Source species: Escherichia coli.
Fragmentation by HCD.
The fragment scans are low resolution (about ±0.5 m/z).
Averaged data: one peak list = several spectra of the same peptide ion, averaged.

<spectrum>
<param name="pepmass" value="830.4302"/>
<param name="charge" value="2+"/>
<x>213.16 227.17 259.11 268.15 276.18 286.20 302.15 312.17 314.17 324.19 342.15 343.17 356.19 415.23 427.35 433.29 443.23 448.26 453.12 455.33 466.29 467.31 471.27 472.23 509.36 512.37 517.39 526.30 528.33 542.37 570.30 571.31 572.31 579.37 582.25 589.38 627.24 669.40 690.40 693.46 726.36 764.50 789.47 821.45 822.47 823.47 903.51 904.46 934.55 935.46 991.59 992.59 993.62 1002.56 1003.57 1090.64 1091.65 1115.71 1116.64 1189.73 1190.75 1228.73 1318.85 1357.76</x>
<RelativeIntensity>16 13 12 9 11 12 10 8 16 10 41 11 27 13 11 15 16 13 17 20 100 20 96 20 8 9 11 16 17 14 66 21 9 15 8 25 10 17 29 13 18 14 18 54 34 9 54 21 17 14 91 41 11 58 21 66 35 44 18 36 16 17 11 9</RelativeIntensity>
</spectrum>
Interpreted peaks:
213.16  b2
314.17  a3
324.19  b3-H2O
342.15  b3
443.23  a4 or y4-NH3
453.12  b4-H2O
471.27  b4
472.23  b4 isotope
542.37  a5
570.30  b5
571.31  b5 isotope
579.37  y5
669.40  b6
693.46  y6
726.36  b7
764.50  y7
934.55  y9
991.59  y10
992.59  y10 isotope
1090.64  y11
1091.65  y11 isotope
1189.73  y12
1190.75  y12 isotope
1318.85  y13
Ranked matches:
1. DPEEVVGIGANL(+6)PTDK [confident]
Modifications: a heavy SILAC label on L12; Species: Escherichia coli; Residues whose order the peaks leave open: D1-P2, I8-G9, L12-K16